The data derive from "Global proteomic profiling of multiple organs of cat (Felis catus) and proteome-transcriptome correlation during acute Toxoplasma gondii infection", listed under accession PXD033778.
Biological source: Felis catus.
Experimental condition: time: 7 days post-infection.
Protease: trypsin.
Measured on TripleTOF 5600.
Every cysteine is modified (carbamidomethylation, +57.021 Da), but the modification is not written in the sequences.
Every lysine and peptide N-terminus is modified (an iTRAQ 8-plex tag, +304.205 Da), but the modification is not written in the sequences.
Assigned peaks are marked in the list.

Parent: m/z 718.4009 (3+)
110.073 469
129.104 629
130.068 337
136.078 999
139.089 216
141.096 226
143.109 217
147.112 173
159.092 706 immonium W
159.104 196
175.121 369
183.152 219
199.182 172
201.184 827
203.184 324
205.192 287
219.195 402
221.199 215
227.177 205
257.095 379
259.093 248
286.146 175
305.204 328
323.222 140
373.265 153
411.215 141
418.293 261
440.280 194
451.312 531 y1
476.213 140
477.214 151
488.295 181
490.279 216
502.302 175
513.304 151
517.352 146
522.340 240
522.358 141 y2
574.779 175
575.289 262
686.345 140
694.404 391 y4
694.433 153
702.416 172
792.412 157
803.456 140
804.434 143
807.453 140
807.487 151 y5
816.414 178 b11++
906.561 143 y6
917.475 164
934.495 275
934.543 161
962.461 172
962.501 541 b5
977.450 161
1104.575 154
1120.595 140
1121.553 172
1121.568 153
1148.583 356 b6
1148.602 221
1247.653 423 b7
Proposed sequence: REEGWWVVIGDAK [firm, 99%]
Modified residues: only the fixed ones | Elemental formula: C85[13C]14H153N25[15N]2O26 | Calculated monoisotopic mass: 2152.1890 Da | Precursor mass error: -3.8 ppm | Matched intensity: 21% | Cleavages seen: 7 of 12 | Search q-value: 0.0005 | Protein: U5 small nuclear ribonucleoprotein 200 kDa helicase (SNRNP200, A0ABI7YFE0) | Protein positions: 2060-2072 | Organism: Felis catus | Observed mass: 2152.181 Da | Order not shown by the fragments: R1-W5, G10-D11